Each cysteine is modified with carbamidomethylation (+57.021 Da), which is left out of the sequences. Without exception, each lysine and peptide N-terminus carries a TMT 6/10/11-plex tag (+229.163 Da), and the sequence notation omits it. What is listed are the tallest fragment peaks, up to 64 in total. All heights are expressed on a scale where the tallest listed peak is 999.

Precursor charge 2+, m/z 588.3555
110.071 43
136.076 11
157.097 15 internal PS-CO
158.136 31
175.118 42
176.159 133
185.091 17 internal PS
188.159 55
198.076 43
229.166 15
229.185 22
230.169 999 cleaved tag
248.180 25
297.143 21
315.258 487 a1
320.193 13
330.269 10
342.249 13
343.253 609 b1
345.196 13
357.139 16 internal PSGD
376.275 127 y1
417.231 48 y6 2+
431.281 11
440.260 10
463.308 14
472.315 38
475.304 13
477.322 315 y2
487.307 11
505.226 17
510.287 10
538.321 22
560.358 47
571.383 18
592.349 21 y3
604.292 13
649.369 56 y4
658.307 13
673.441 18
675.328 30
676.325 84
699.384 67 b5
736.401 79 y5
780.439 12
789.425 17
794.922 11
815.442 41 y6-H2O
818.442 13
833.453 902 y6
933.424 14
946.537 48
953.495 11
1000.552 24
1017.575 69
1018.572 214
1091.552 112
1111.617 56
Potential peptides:
  IPSGDTK - near certain, 99%
Formula: C46[13C]8H92N10[15N]2O16
Monoisotopic mass: 1174.6963 Da
Share of listed intensity explained: 72%
Backbone bonds with an ion: 6 of 6
Protein match: Angio-associated migratory cell protein (NEMVEDRAFT_v1g171651, A7SKP0)
Order taken from the database: none

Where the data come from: The sample analysed here came from Nematostella vectensis. Proteins were proteolysed with trypsin. Instrument used: Q Exactive.